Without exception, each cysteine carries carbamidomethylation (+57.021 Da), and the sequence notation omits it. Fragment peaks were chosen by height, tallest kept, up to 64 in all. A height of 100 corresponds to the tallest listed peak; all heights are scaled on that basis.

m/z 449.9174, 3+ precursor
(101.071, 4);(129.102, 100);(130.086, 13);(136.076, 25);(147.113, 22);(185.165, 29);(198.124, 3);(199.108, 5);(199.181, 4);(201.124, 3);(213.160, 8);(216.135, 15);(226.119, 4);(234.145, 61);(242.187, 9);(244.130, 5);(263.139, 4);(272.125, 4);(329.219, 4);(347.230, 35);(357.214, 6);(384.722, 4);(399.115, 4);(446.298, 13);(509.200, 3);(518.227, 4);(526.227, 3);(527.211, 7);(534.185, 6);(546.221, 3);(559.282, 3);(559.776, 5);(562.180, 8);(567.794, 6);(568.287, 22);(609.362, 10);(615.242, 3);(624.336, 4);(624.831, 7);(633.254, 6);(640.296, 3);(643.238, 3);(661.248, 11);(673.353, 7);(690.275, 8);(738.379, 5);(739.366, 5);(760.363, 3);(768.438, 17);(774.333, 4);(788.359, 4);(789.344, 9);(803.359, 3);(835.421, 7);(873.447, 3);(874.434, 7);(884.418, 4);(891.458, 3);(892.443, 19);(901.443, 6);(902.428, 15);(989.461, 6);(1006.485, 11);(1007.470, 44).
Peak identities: 129.102 [y1-H2O+] | 130.086 [y1-NH3+] | 136.076 [immonium Y] | 147.113 [y1+] | 185.165 [a2+] | 213.160 [b2+] | 559.282 [y9-NH3++] | 559.776 [y9-NH3++ 13C] | 567.794 [y9++] | 568.287 [y9++ 13C] | 624.336 [y10++] | 624.831 [y10++ 13C] | 874.434 [y7-H2O+] | 892.443 [y7+] | 989.461 [y8-NH3+] | 1006.485 [y8+]
Candidate peptides:
1) VIKNNNPYKEK picked at isotope +1: 0.60
2) VIKN[Deamidated]NNPYKEK: 0.25
3) anything else: 0.15

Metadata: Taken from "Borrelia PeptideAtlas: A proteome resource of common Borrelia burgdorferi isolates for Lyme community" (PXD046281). The sample derives from Borreliella burgdorferi. Conditions of this sample: run type: fraction series; strain: B31-5A4; extract: total proteome, high pH reversed-phase fractionation; fraction: fraction 13.